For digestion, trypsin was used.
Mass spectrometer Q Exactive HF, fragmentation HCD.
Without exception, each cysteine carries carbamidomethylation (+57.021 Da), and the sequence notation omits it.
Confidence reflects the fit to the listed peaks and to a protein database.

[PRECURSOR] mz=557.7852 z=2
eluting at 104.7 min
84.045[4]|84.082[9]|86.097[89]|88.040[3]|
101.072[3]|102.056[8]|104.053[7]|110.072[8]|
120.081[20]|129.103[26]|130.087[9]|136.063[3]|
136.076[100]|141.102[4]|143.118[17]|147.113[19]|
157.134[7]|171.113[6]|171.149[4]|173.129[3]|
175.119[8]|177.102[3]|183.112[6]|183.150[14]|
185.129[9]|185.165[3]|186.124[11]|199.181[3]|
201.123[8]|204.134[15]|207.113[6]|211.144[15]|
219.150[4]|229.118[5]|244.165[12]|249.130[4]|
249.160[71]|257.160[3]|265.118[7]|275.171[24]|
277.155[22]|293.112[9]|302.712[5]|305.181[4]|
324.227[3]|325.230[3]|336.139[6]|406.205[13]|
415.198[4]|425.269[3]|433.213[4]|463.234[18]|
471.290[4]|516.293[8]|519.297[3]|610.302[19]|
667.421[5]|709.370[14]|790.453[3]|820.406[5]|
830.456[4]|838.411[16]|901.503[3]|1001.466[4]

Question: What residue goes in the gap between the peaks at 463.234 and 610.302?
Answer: Peak-to-peak difference 147.068; matches phenylalanine (F), residue mass 147.068.

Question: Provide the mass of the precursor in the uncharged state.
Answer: From (m/z − 1.00728) × 2 we get 1113.556 Da.

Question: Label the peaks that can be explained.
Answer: 136.076: imm Y | 86.097: imm L/I | 249.160: a2 | 129.103: y1-H2O | 275.171: y3 | 277.155: b2 | 120.081: imm F | 610.302: y6 | 147.113: y1 | 463.234: y5 | 838.411: y8 | 204.134: y2 | 186.124: y2-H2O | 293.112: YE internal | 84.082: imm K-NH3 | 130.087: y1-NH3 | 201.123: EV-CO internal | 102.056: imm E | 265.118: YE-CO internal | 104.053: imm M | 336.139: FGM internal | 229.118: EV internal | 820.406: y8-H2O | 84.045: imm E-H2O | 1001.466: y9 | 257.160: y3-H2O

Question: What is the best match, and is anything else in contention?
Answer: {"LYEVFGMAGK": 0.99}